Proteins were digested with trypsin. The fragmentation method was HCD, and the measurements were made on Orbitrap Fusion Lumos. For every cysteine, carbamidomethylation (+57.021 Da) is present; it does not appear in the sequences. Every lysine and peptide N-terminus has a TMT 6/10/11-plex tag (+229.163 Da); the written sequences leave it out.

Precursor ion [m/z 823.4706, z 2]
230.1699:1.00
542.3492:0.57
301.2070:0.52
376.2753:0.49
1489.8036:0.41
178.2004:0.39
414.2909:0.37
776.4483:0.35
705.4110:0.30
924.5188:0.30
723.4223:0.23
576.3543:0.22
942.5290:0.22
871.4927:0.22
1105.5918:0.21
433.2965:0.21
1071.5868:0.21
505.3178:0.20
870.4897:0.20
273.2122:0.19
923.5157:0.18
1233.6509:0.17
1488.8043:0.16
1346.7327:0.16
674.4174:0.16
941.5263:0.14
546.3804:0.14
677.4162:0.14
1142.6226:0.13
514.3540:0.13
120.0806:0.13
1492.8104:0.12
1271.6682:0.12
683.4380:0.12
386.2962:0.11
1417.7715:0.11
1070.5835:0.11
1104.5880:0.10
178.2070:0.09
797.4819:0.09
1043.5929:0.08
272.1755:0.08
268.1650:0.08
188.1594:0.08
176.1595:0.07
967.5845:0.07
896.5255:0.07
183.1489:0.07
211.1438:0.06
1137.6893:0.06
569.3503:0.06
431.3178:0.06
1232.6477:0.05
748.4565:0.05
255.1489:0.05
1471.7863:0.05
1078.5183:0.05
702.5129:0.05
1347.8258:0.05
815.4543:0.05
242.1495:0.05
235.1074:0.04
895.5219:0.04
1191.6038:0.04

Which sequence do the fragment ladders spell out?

Neutral precursor mass: 1644.927 Da, from m/z 823.4706 at charge 2+.

Here is the y series, read from the C-terminus and starting from water plus a proton (19.018):
y1 376.2753: +357.2575 = K(+229.16)
y2 505.3178: +129.0425 = E
y3 576.3543: +71.0365 = A
y4 723.4223: +147.0680 = F
y5 870.4897: +147.0674 = F
y6 941.5263: +71.0366 = A
y7 1104.5880: +163.0617 = Y
y8 1232.6477: +128.0597 = Q
Step from the final y ion to the whole peptide (MH+): 413.29 = possibly A + L/I, after taking off the terminal +229.16 (order not shown)

Series: b; read from: N-terminus; start: a proton (1.007):
b1 301.2070: +300.1997 = A with the terminal +229.16
b2 414.2909: +113.0839 = L/I
b3 542.3492: +128.0583 = Q
b4 705.4110: +163.0618 = Y
b5 776.4483: +71.0373 = A
b6 923.5157: +147.0674 = F
b7 1070.5835: +147.0678 = F
Subtracting water and the last b ion from MH+: 557.34 = a gap, left open

Match = ALQYAFFAEK, mass (calc.) = 1644.928 Da. The steps do not tell L from I, so the letters chosen there are not shown by the ladders.

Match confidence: very strong
Peak identities: y1 (376.2753) | y2 (505.3178) | y3 (576.3543) | y4 (723.4223) | y5 (870.4897) | y6 (941.5263) | y7 (1104.5880) | y8 (1232.6477) | b1 (301.2070) | b2 (414.2909) | b3 (542.3492) | b4 (705.4110) | b5 (776.4483) | b6 (923.5157) | b7 (1070.5835) | a1 (273.2122) | a2 (386.2962) | a3 (514.3540) | a4 (677.4162) | a5 (748.4565) | a6 (895.5219) | int. YA (235.1074) | int. LQ (242.1495) | Imm-F (120.0806) | intact tag (230.1699) | y5 isotope (871.4927)